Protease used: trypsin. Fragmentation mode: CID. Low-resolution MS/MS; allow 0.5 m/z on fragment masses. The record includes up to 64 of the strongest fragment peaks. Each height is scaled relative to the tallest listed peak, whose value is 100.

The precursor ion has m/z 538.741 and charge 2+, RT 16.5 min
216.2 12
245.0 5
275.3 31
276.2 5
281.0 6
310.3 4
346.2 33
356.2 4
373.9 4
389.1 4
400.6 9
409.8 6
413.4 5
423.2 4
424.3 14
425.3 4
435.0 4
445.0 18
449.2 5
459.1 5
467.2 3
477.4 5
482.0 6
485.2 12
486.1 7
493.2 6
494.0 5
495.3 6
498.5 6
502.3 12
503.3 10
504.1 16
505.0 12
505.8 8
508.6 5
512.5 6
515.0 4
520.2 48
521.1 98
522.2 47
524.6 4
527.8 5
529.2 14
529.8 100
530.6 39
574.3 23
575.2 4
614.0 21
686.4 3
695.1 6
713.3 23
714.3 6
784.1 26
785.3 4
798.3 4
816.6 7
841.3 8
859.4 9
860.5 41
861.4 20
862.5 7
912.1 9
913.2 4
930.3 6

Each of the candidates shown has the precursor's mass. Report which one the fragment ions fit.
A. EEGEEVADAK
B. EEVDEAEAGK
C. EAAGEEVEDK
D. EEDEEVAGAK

Best fit: D

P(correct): 99%
Fragment ions:
275.3	y3
574.3	y6
859.4	b8
686.4	y7-NH3
356.2	b3-H2O
485.2	b4-H2O
713.3	b6-H2O
841.3	b8-H2O
346.2	y4 or a3
529.8	prec-H2O++
575.2	y6 M+1
714.3	b6-H2O M+1